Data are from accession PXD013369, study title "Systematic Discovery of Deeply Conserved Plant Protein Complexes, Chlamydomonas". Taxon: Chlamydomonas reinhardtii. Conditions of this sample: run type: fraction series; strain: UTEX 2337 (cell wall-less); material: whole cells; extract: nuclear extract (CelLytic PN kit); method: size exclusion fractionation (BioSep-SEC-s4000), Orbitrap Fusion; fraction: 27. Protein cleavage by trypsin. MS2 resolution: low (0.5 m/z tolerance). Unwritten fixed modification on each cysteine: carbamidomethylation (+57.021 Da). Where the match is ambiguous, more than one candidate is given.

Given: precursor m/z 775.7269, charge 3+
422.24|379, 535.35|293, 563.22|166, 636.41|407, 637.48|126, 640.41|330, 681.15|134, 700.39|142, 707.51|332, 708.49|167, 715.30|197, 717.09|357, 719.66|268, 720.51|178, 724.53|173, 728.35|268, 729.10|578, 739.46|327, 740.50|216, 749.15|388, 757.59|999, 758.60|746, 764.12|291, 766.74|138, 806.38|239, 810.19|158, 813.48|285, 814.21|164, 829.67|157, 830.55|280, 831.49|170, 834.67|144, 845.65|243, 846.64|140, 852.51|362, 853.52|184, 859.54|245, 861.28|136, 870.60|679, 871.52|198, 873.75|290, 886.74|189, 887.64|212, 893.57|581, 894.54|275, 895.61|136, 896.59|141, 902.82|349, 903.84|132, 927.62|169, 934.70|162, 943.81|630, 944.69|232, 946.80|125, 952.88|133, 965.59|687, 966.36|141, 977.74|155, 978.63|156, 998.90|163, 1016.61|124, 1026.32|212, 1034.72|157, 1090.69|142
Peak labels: 422.24 is y3; 535.35 is y4; 636.41 is y5; 637.48 is y5 iso1; 640.41 is b6-H2O; 707.51 is y6; 708.49 is y6 iso1; 717.09 is b13++; 728.35 is y13++; 739.46 is b7-H2O; 757.59 is b7; 810.19 is b15++; 834.67 is y15++; 845.65 is b16++; 852.51 is b8-H2O; 853.52 is b8-H2O iso1; 893.57 is y8; 894.54 is y8 iso1; 927.62 is b9; 934.70 is y17++; 943.81 is b18-H2O++; 952.88 is b18++; 1034.72 is y19++; 1090.69 is b10
Suggested sequence: EQLSEAVIGYDNLDAATLFQK
Conf.: 99%
Molecular formula: C103H161N25O36 | Cleavages seen: 12 of 20 | Source protein: Glycerol-3-phosphate dehydrogenase [NAD(+)] (CHLRE_10g421700v5, A0A2K3D977) | Location: 479-499